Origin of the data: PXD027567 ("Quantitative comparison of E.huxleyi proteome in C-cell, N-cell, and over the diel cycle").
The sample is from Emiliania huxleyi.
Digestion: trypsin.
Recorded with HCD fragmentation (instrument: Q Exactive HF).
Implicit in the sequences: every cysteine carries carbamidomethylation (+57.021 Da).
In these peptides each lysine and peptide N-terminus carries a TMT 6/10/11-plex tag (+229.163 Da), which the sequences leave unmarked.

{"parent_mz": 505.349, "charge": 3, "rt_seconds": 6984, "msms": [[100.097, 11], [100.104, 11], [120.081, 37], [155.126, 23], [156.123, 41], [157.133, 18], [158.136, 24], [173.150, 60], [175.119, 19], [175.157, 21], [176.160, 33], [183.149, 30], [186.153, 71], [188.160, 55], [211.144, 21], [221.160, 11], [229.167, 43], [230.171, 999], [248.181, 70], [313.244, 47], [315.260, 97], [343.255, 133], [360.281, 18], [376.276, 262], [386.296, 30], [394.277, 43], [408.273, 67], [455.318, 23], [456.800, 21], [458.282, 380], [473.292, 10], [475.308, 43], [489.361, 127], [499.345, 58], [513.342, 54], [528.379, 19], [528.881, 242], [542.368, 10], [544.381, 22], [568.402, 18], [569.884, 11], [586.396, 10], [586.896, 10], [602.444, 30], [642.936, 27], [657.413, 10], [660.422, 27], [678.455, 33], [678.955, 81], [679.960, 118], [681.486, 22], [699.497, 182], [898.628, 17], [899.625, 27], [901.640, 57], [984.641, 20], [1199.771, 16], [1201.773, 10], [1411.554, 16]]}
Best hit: IDKPLLK (confidence 0.99)
Modifications: only the fixed ones
Formula: C63[13C]12H131N12[15N]3O16
Calculated mass: 1513.0212 Da
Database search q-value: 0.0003
Order not fixed by the main ion series: none
Peak assignments:
* 230.17 = cleaved tag
* 458.28 = b2+
* 376.28 = y1+
* 528.88 = y5++
* 699.50 = y4+
* 343.26 = b1+
* 489.36 = y2+
* 315.26 = a1+
* 408.27 = b3++
* 499.35 = precursor-H2O+++
* 513.34 = b5++
* 183.15 = internal-PL-CO
* 602.44 = y3+
* 455.32 = internal-KP
* 681.49 = y4-H2O+
* 211.14 = internal-PL
* 456.80 = b4++
* 568.40 = internal-KPL
* 569.88 = b6++
* 473.29 = internal-DK
* 586.90 = y6++ M+1
* 586.40 = y6++